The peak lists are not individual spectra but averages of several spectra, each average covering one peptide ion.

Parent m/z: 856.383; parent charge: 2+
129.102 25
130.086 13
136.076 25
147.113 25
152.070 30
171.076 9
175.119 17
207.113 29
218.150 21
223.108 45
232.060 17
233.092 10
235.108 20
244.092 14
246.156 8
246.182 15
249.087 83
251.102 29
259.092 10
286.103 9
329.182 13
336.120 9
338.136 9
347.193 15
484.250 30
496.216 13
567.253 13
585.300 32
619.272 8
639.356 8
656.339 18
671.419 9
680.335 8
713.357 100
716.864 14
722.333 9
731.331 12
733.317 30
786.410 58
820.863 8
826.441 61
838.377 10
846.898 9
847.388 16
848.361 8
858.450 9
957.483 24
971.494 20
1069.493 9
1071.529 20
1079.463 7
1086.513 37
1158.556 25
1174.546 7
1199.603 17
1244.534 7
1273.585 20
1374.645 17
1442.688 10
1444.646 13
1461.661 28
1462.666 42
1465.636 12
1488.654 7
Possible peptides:
  AY(ox)STDSNMLGATHEAK | 0.99
Calculated monoisotopic mass: 1710.7519 Da; Intensity explained: 53%; Backbone bonds with an ion: 15 of 15; Protein: Argininosuccinate synthase (argG, P0A6E4); Order not fixed by the main ion series: none
Peak assignments: y1 147.11; y2 218.15; y3 347.19; y4 484.25; y5 585.30; y6 656.34; y7 713.36; y8 826.44; y9 957.48; y10 1071.53; y11 1158.56; y12 1273.59; y13 1374.65; y14 1461.66; y14(2+) 731.33; y15(2+) 820.86; b2 251.10; b3 338.14; y1-18 129.10; y1-17 130.09; y3-18 329.18; y14-17 1444.65; y14-18(2+) 722.33; b2-18 233.09; a2 223.11; imm Y 136.08; y14 isotope 1462.67

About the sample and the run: The sample was sourced from Escherichia coli. Spectra were acquired by HCD fragmentation.